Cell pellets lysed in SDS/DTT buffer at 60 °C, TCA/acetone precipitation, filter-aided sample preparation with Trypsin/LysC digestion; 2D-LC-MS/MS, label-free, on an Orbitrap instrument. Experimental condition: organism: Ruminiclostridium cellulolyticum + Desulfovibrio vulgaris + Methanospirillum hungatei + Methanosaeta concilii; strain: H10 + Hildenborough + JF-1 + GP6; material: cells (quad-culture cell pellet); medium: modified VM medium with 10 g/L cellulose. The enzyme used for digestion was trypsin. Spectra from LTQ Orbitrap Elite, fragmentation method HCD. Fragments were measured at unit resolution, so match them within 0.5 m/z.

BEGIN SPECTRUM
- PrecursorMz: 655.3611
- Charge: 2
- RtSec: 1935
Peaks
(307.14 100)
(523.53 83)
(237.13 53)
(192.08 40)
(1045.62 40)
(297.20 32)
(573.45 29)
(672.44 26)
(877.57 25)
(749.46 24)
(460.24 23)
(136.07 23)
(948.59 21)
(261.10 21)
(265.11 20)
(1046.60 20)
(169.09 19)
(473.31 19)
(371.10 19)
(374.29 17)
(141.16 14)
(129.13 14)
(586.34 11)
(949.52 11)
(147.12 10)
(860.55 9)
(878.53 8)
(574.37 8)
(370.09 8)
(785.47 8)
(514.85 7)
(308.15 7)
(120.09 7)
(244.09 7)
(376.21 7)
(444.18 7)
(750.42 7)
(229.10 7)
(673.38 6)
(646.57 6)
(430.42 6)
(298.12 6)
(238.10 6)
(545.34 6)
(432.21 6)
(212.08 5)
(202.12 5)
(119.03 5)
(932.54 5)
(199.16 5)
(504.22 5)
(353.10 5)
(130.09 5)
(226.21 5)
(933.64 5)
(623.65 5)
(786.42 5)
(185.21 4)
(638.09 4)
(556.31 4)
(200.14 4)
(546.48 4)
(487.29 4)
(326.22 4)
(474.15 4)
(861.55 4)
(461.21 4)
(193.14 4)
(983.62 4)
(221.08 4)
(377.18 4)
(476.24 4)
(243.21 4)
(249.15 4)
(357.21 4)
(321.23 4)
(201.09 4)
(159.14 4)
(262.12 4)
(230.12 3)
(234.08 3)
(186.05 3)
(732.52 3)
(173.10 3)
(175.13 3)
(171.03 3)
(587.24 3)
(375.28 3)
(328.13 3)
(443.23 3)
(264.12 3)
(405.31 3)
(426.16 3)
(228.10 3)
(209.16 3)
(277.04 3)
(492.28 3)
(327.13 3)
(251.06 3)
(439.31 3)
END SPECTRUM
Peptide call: YTPAQYIVINK (confidence 0.99)
PTMs: none
Error: -0.1 ppm
Share of listed intensity explained: 41%
Backbone bonds with an ion: 9 of 10
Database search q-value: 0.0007
Source protein: UvrD-like helicase ATP-binding domain-containing protein (Ccel_1050, B8I9F0)
Stretches of unproven order: Y1-T2
Ion assignments: y1 (147.12), y2 (261.10), y3 (374.29), y4 (473.31), y5 (586.34), y6 (749.46), y7 (877.57), y8 (948.59), y9 (1045.62), y9++ (523.53), b2 (265.11), y1-H2O (129.13), y2-NH3 (244.09), y3-NH3 (357.21), y7-NH3 (860.55), a2 (237.13), a4 (405.31), y4 isotope (474.15), y5 isotope (587.24), y6 isotope (750.42), y7-NH3 isotope (861.55), y7 isotope (878.53), y8 isotope (949.52), y9 isotope (1046.60)